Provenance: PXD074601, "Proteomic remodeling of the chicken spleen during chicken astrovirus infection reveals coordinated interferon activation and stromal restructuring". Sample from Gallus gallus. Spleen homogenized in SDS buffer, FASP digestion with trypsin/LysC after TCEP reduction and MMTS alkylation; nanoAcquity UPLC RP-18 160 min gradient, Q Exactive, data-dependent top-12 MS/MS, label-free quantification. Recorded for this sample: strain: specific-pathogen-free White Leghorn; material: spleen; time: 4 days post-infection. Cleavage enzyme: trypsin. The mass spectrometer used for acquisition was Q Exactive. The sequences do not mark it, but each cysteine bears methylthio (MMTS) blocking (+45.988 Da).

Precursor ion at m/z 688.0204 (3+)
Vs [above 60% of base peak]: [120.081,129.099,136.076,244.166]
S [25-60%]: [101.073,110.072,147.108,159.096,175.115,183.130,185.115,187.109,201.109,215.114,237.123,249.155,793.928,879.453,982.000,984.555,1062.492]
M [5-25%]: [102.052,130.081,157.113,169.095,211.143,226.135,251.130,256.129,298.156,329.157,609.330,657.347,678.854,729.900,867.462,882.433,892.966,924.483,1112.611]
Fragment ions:
244.166: y2
729.900: y13 2+
793.928: y14 2+
867.462: y15 2+
924.483: y16 2+
982.000: y17 2+
187.109: a2
120.081: imm F
First choice: VDNFQSRPEDIVVATFPK
Confidence: probable
Other contenders: none found
Modified residues: none
Calculated mass: 2061.0531 Da
Precursor error: -6.7 ppm
Bond coverage: 6 of 17
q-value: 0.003
Protein: Sulfotransferase (SULT1B, A0A8V0XP18)
Precursor neutral mass: 2061.039 Da
Order taken from the database: S6-F16, P17-K18